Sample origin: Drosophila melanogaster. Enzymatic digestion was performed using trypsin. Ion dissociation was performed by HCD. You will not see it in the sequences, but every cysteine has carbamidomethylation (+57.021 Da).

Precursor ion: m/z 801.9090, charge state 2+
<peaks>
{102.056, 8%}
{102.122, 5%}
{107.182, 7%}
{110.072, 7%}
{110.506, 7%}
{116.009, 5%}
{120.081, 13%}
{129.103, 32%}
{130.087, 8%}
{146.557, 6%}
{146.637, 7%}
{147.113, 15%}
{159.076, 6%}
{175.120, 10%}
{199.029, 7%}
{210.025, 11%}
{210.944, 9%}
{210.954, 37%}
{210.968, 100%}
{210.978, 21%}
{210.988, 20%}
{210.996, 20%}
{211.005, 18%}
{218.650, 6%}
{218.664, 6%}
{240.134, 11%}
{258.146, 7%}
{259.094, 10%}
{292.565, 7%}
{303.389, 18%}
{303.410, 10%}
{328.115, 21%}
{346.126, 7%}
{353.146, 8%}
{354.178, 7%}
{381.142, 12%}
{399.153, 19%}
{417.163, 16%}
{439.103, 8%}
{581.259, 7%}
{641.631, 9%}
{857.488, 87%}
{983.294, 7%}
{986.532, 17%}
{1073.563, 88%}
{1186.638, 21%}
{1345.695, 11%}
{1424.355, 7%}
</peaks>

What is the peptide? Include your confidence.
{"EESAISEPAQVSSIR": 0.99}

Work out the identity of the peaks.
a1 (102.06) | y1 (175.12) | b2 (259.09) | b3-H2O (328.12) | b3 (346.13) | b4-H2O (399.15) | b4 (417.16) | y8 (857.49) | y9 (986.53) | y10 (1073.56) | y11 (1186.64)